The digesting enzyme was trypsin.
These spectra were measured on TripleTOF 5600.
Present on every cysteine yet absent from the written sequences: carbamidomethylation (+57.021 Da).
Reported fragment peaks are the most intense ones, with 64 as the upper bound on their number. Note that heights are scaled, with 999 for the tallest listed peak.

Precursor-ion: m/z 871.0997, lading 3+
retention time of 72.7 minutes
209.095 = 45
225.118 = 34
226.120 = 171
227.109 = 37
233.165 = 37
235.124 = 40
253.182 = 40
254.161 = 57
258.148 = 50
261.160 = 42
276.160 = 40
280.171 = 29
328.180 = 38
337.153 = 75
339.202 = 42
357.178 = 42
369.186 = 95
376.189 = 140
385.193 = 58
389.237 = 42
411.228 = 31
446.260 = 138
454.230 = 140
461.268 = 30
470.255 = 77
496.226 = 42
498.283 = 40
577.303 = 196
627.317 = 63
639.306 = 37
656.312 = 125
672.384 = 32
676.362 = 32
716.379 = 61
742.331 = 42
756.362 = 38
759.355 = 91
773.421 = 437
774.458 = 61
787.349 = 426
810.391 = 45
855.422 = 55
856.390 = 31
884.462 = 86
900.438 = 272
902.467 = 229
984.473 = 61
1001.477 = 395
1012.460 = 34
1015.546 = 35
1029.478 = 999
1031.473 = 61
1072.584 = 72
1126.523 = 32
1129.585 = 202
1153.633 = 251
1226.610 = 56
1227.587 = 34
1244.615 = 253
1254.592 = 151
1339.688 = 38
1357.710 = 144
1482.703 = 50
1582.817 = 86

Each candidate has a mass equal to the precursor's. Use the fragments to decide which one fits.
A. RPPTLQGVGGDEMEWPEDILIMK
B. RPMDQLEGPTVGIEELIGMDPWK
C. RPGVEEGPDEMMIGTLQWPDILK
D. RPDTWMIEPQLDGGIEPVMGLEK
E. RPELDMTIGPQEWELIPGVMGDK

Choice D (RPDTWMIEPQLDGGIEPVMGLEK).

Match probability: 99%
Annotated peaks: 1029.478: b8; 773.421: y7; 787.349: b6; 900.438: b7; 1244.615: y12; 902.467: y8; 1129.585: y11; 577.303: y5; 226.120: PQ internal; 1254.592: b10; 1357.710: y13; 454.230: PQLD internal; 446.260: y4; 656.312: b5; 369.186: b3; 759.355: a6; 884.462: y8-H2O; 1582.817: y15; 1072.584: y10; 627.317: PVMGLE internal; 254.161: b2; 1226.610: y12-H2O; 855.422: b15++; 258.148: y2-H2O; 1482.703: b12; 339.202: PQL internal; 357.178: QLD internal; 389.237: y3; 276.160: y2; 1339.688: y13-H2O; 227.109: b4-NH3++; 1015.546: y9; 1227.587: y12-NH3; 1012.460: b8-NH3; 1126.523: b9; 676.362: y6